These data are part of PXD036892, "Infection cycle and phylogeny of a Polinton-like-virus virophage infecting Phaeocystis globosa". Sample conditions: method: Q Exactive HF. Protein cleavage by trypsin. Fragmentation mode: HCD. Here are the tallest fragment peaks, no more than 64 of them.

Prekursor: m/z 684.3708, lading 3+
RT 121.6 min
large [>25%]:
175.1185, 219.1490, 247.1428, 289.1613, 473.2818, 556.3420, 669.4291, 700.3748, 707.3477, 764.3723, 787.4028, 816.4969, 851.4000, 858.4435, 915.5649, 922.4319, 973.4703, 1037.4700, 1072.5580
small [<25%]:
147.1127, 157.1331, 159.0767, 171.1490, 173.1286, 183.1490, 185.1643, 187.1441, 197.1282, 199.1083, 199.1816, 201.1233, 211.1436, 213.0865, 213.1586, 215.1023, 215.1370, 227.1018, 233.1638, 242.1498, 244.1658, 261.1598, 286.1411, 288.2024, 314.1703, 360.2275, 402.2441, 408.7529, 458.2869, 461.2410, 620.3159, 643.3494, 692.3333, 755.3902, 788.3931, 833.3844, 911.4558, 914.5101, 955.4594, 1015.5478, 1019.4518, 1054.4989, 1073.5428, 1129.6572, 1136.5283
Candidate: KAGSLVIFVVDASGSM(+15.99)ALNR (firm)
Modified residues: oxidation on M16
Formula: C89H151N25O28S
Theoretical neutral mass: 2050.0881 Da
Error: +1.2 ppm
Share of listed intensity explained: 78%
Bonds covered: 14 of 19
From protein: Mg-protoporphyrin IX chelatase (PANT1444_LOCUS14427, A0A7S0EX97)
Residues: 501-520
Observed mass: 2050.091 Da
Residues the ladder does not order: K1-V6
Marked peaks: 175.1185 is y1; 289.1613 is y2; 402.2441 is y3; 473.2818 is y4; 620.3159 is y5; 707.3477 is y6; 764.3723 is y7; 851.4000 is y8; 922.4319 is y9; 1037.4700 is y10; 1136.5283 is y11; 556.3420 is b6; 669.4291 is b7; 816.4969 is b8; 408.7529 is b8^2+; 915.5649 is b9; 458.2869 is b9^2+; 1129.6572 is b11; 643.3494 is y6-CH4SO; 700.3748 is y7-CH4SO; 787.4028 is y8-CH4SO; 833.3844 is y8-H2O; 858.4435 is y9-CH4SO; 973.4703 is y10-CH4SO; 1019.4518 is y10-H2O; 159.0767 is int(AS); 173.1286 is int(SL-CO); 185.1643 is int(LV-CO); 201.1233 is int(SL); 213.1586 is int(LV); 215.1023 is int(VD); 219.1490 is int(FV-CO); 233.1638 is int(IF-CO); 247.1428 is int(FV); 261.1598 is int(IF); 286.1411 is int(VDA); 314.1703 is int(VVD); 360.2275 is int(VIF); 461.2410 is int(FVVD)